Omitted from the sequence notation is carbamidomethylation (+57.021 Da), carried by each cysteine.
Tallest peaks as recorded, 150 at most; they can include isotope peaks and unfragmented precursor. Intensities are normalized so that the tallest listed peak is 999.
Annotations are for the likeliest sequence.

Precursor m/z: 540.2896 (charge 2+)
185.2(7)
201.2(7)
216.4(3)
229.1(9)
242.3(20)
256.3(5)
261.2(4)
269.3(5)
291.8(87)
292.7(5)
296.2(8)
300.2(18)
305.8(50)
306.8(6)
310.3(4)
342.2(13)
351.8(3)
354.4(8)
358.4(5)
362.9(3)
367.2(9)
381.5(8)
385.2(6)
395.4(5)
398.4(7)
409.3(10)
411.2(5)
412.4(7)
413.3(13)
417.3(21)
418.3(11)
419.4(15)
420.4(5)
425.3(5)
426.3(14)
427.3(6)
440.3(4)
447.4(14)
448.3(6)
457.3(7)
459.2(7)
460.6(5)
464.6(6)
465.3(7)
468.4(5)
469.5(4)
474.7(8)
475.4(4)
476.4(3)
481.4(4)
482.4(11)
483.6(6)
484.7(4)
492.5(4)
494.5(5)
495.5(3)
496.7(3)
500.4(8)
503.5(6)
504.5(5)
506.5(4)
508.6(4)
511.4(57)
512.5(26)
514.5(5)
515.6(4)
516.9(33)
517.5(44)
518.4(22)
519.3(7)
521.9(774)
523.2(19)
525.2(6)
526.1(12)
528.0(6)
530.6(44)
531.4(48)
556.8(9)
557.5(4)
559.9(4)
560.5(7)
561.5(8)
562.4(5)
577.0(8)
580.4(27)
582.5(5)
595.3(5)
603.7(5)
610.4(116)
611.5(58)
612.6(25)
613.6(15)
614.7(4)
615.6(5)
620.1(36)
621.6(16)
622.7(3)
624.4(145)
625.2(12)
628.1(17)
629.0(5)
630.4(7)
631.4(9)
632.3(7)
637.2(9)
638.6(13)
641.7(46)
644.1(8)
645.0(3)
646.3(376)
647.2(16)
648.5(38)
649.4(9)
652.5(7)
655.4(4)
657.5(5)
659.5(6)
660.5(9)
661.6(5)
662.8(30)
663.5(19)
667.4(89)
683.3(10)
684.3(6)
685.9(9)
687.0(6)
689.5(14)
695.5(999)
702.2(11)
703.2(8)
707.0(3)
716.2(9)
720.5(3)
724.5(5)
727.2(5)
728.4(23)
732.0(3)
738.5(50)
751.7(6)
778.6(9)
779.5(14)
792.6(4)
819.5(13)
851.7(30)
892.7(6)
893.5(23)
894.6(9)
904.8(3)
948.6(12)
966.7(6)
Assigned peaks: 417.3 y3, 580.4 y4, 667.4 y5, 738.5 y6, 851.7 y7, 531.4 prec-H2O++
Putative IDs:
#1 LDLASYREL	90%
Molecular formula: C48H78N12O16
Theoretical neutral mass: 1078.5659 Da
Backbone bonds with an ion: 5 of 8
From protein: ATP synthase subunit alpha (atpA, P37808)
Residues: 384-392
Organism: Bacillus subtilis
Termini: one end was not made by the enzyme

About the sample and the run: The biological source of the sample is Bacillus subtilis subsp. subtilis str. 168. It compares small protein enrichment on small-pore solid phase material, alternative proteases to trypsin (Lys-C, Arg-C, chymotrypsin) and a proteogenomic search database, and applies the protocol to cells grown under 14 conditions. The sample: strain: 168 trp+; material: cells (intracellular proteins); extract: Lys-C digest; method: LTQ Orbitrap Elite, CID. The peptides result from digestion with trypsin. Ions fragmented via CID. Expect fragment mass errors of up to 0.5 m/z.